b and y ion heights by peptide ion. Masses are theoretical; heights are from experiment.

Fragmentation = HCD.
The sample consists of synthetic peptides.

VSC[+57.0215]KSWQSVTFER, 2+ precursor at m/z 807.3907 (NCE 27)
1139.548, 100 y9 | 714.340, 52 y11^2+ | 1052.516, 48 y8
757.856, 48 y12^2+ | 738.378, 40 y6 | 866.437, 39 y7
552.278, 27 y4 | 634.325, 26 y10^2+ | 562.265, 21 b5
475.233, 16 b4 | 1267.643, 15 y10 | 175.119, 13 y1
876.403, 11 b7 | 651.346, 11 y5 | 451.230, 11 y3
347.138, 10 b3 | 748.345, 9 b6 | 1062.504, 6 b9
304.162, 6 y2 | 1427.674, 5 y11 | 1439.662, 4 b12
1163.551, 3 b10 | 963.435, 3 b8 | 187.108, 3 b2
582.279, 2 b10^2+

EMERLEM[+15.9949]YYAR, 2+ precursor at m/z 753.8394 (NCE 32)
175.119, 100 y1 | 689.318, 35 y10^2+ | 788.361, 30 b6
559.277, 26 y8^2+ | 572.283, 25 y4 | 409.219, 21 y3
1098.459, 19 b8 | 246.156, 17 y2 | 719.318, 16 y5
546.234, 15 b4 | 935.396, 13 b7 | 961.445, 11 y7
848.361, 10 y6 | 1332.560, 10 b10 | 1261.523, 10 b9
261.090, 8 b2 | 659.318, 7 b5 | 549.733, 4 b8^2+
468.202, 4 b7^2+ | 390.133, 3 b3

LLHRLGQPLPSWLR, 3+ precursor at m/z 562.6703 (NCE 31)
658.367, 100 y5 | 409.753, 52 b7^2+ | 730.418, 33 y12^2+
458.280, 29 b8^2+ | 818.500, 28 b7 | 329.687, 14 y5^2+
868.504, 12 y7 | 514.822, 10 b9^2+ | 561.314, 6 y4
786.960, 6 y13^2+ | 661.888, 5 y11^2+ | 175.119, 5 y1
227.175, 5 b2 | 771.451, 3 y6 | 690.441, 3 b6
364.234, 2 b3 | 1028.636, 2 b9 | 434.756, 2 y7^2+
474.282, 2 y3 | 520.335, 2 b4 | 288.203, 1 y2
260.671, 1 b4^2+ | 345.724, 1 b6^2+ | 633.419, 1 b5
915.552, 1 b8 | 996.562, 1 y8 | 606.864, 1 b11^2+
1053.584, 1 y9 | 386.229, 1 y6^2+ | 317.213, 1 b5^2+
527.296, 1 y9^2+

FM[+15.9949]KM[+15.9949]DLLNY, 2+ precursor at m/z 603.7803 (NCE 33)
182.081, 100 y1 | 798.352, 94 b6 | 296.124, 88 y2
685.268, 54 b5 | 399.680, 43 b6^2+ | 911.437, 32 b7
912.450, 30 y7 | 295.111, 29 b2 | 343.138, 17 b5^2+
513.243, 15 b8^2+ | 423.206, 14 b3 | 570.241, 11 b4
456.222, 10 b7^2+ | 1025.479, 9 b8

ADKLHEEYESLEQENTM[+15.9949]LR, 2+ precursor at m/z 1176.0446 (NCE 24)
1083.013, 100 y17^2+ | 962.423, 48 y15^2+ | 565.309, 31 b5
823.394, 30 b7 | 1236.589, 29 y10 | 1036.473, 26 y8
1657.737, 25 y13 | 1115.500, 24 b9 | 1528.695, 24 y12
694.352, 20 b6 | 1444.659, 19 b12 | 1786.780, 18 y14
1018.965, 16 y16^2+ | 986.458, 14 b8 | 907.430, 14 y7
650.329, 14 y5 | 1315.616, 13 b11 | 428.250, 12 b4
1923.839, 12 y15 | 1365.631, 12 y11 | 779.372, 11 y6
175.119, 10 y1 | 1572.718, 8 b13 | 536.286, 7 y4
288.203, 6 y2

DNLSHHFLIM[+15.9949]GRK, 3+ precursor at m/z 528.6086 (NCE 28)
621.332, 100 y10^2+ | 507.271, 89 y4 | 230.077, 61 b2
147.113, 54 y1 | 677.874, 54 y11^2+ | 620.355, 41 y5
509.287, 24 y8^2+ | 577.816, 23 y9^2+ | 482.735, 21 b8^2+
426.193, 18 b7^2+ | 733.439, 12 y6 | 440.757, 11 y7^2+
539.277, 10 b9^2+ | 704.311, 9 b6 | 343.161, 9 b3
360.235, 7 y3 | 851.379, 7 b7 | 880.507, 6 y7
310.681, 6 y5^2+ | 367.223, 6 y6^2+ | 964.464, 5 b8
1017.566, 5 y8 | 567.252, 4 b5 | 430.193, 4 b4
352.659, 3 b6^2+ | 734.896, 2 y12^2+

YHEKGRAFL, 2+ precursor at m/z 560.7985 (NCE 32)
820.468, 100 y7 | 479.267, 78 y8^2+ | 301.130, 69 b2
691.425, 41 y6 | 430.172, 18 b3 | 563.330, 16 y5
495.251, 7 b8^2+ | 957.526, 3 y8 | 506.309, 2 y4
279.170, 2 y2 | 421.717, 2 b7^2+ | 386.198, 1 b6^2+
132.102, 1 y1

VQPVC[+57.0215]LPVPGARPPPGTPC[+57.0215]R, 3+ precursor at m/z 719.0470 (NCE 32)
964.503, 100 y18^2+ | 729.885, 92 y14^2+ | 866.443, 56 y16^2+
228.134, 19 b2 | 786.427, 18 y15^2+ | 631.825, 13 y12^2+
1047.566, 11 b10 | 915.977, 10 y17^2+ | 881.430, 5 y8
175.119, 5 y1 | 325.187, 4 b3 | 681.359, 3 y13^2+